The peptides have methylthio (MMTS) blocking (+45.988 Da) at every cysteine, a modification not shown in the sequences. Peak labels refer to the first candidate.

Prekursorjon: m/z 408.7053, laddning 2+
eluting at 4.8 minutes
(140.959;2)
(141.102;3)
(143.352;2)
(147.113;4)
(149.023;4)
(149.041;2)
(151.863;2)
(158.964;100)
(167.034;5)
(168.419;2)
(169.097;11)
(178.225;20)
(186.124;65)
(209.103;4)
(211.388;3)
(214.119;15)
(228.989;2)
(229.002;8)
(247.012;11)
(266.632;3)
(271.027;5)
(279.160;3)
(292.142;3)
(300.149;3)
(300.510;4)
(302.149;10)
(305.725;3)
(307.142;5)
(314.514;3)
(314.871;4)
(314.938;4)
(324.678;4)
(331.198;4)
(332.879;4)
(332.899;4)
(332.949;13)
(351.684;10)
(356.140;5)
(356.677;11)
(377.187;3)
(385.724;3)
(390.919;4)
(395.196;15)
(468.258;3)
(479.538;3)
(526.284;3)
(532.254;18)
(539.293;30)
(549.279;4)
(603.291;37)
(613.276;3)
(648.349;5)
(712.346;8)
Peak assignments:
147.113 y1 +K
395.196 y3 +M(+15.99)T
532.254 y4 +H
266.632 y4++
603.291 y5 +A
302.149 y5++
351.684 y6++ +V
214.119 b2 +NV
331.198 y3-CH4SO
377.187 y3-H2O
468.258 y4-CH4SO
539.293 y5-CH4SO
186.124 a2
356.140 int. AHM(+15.99)
Peptide: NVAHM(+15.99)TK
Match probability: 99%
Mods: oxidation on M5
Monoisotopic mass: 815.3960 Da
Matched intensity: 44%
Cleavages seen: 5 of 6
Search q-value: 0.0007
Residues the ladder does not order: M5-T6

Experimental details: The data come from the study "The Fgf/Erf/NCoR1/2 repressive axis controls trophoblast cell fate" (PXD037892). Sample source (organism): Mus musculus. Conditions of this sample: strain: TSGFP trophoblast stem cell line; material: trophoblast stem cells; genotype: Tbl1x-3xFlag overexpression; treatment: PD0325901; dose: 3 µM; extract: anti-FLAG co-immunoprecipitation of nuclear extract, on-bead digest; method: Orbitrap Fusion Lumos. Proteins were proteolysed with trypsin. The peptide ions were fragmented by HCD.